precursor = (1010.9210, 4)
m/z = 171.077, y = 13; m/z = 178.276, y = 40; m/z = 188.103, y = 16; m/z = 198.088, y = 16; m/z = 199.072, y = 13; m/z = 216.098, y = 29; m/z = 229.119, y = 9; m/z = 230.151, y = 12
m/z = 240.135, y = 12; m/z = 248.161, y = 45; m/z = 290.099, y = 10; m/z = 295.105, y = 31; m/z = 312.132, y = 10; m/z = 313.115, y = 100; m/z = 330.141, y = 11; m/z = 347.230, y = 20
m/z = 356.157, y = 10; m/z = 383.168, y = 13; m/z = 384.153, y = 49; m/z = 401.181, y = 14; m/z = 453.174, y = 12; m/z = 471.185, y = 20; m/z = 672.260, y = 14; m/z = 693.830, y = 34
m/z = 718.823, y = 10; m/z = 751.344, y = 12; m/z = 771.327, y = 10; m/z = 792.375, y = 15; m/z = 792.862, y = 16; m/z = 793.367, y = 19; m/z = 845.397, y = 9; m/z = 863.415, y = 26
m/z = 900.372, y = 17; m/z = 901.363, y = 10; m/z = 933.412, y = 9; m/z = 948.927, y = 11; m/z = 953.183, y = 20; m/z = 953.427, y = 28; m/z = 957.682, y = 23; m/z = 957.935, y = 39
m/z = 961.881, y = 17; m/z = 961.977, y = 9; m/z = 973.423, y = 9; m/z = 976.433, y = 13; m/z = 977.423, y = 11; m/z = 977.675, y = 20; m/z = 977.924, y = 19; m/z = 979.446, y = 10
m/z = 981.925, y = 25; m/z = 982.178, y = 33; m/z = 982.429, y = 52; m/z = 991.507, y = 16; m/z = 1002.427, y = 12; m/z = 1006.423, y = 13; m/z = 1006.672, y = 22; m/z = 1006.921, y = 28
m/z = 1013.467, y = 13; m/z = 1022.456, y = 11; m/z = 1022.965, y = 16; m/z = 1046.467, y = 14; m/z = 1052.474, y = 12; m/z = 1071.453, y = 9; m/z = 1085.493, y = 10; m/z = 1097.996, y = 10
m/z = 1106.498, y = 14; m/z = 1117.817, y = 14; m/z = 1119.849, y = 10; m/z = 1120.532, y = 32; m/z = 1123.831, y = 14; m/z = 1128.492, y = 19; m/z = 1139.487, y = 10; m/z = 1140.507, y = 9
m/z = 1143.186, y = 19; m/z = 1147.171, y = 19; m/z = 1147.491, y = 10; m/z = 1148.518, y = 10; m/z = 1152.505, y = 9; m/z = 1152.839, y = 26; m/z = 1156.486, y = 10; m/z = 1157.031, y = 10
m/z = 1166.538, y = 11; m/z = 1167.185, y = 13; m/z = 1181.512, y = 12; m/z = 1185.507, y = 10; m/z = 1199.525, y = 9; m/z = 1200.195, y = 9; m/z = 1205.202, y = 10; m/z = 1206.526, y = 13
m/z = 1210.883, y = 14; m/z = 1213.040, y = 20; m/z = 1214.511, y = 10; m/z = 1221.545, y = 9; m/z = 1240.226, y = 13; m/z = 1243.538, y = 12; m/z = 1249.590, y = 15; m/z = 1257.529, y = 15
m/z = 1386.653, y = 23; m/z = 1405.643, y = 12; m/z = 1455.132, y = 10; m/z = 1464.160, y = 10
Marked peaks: 188.10 a2; 198.09 b2-H2O; 199.07 b2-NH3; 216.10 b2; 229.12 internal VE; 230.15 y2-H2O; 248.16 y2; 290.10 internal SSD; 312.13 b3-H2O; 313.12 b3-NH3; 330.14 b3; 347.23 y3; 383.17 b4-H2O; 384.15 b4-NH3; 401.18 b4; 471.19 b5-NH3; 672.26 b7-H2O; 693.83 y12++; 751.34 y13++; 771.33 b8-H2O; 792.38 y7; 792.86 y14-H2O++; 793.37 y14-H2O++ M+1; 845.40 y8-H2O; 863.42 y8; 900.37 b9-H2O; 901.36 b9-NH3; 979.45 y17-NH3++; 991.51 y9; 1006.42 prec-H2O++++; 1006.67 prec-NH3++++; 1006.92 prec-NH3++++ M+1; 1022.46 y18-H3PO4++; 1022.97 y18-H3PO4++ M+1; 1071.45 y18++; 1117.82 y28+++; 1128.49 b11-H2O; 1249.59 y11; 1257.53 b12-H2O; 1386.65 y12
Likeliest peptide: QSNASSDVEVEEKETS[Phospho]VS[Phospho]KEDTDHEEKASNEDVTK (prob. 0.20); else QSNASS[Phospho]DVEVEEKETSVS[Phospho]KEDTDHEEKASNEDVTK (prob. 0.20); else QSNASSDVEVEEKET[Phospho]SVS[Phospho]KEDTDHEEKASNEDVTK (prob. 0.10); else QSNASSDVEVEEKETS[Phospho]VSKEDT[Phospho]DHEEKASNEDVTK (prob. 0.10)
Too few site-determining ions to place the modification firmly.
Precursor neutral mass: 4039.655 Da

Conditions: Species in the dataset: Saccharomyces cerevisiae and Homo sapiens. Sample details: extract: phosphopeptides (Fe(III)-IMAC enrichment). Tandem mass spectra were obtained on Orbitrap Fusion Lumos.